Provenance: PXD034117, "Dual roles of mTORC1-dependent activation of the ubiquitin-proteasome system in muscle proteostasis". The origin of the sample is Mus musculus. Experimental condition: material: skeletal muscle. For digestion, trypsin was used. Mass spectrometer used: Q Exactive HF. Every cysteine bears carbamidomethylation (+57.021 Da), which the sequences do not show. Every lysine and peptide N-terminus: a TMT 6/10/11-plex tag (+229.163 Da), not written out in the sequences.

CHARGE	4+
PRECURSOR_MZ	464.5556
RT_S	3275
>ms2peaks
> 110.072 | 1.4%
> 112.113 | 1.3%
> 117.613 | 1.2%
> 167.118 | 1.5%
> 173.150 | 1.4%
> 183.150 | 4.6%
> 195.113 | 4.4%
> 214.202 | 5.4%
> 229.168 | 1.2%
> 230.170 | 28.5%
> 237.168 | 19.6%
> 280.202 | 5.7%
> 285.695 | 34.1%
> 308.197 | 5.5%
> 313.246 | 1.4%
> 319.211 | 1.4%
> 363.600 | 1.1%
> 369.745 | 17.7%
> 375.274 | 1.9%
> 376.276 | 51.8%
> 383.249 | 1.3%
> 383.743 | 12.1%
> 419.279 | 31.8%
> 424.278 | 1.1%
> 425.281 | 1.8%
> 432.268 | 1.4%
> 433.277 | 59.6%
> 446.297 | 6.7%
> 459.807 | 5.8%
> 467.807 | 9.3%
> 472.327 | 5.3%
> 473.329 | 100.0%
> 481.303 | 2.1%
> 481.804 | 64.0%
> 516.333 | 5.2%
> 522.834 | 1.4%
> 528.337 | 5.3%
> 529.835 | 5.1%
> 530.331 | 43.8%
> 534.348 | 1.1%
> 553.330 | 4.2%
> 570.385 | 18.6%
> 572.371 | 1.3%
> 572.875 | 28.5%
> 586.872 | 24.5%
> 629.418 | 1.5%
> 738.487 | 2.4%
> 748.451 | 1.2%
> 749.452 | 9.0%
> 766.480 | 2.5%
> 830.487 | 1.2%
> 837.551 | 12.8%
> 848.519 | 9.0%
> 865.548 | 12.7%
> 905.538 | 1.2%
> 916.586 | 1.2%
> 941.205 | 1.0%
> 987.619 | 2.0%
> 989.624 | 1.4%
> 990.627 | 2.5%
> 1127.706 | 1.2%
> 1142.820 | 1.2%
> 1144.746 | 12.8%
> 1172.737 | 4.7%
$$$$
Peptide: PSRPVVPPLIPPK
Match confidence: confident
Molecular formula: C83[13C]8H153N19[15N]2O19; Theoretical neutral mass: 1854.1861 Da; Matched intensity: 75%; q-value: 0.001; Protein match: Troponin T, slow skeletal muscle (Tnnt1, O88346)
Matched peaks: 167.118 is int(PP-CO), 195.113 is int(PP), 230.170 is tag ion, 237.168 is y2^2, 285.695 is y3^2, 308.197 is int(PPL), 376.276 is y1, 383.743 is b5^2, 433.277 is b6^2, 473.329 is y2, 481.804 is b7^2, 530.331 is b8^2, 553.330 is b3-NH3, 570.385 is y3, 586.872 is b9^2, 738.487 is a5, 749.452 is b5-NH3, 766.480 is b5, 837.551 is a6, 848.519 is b6-NH3, 865.548 is b6, 1144.746 is a9, 1172.737 is b9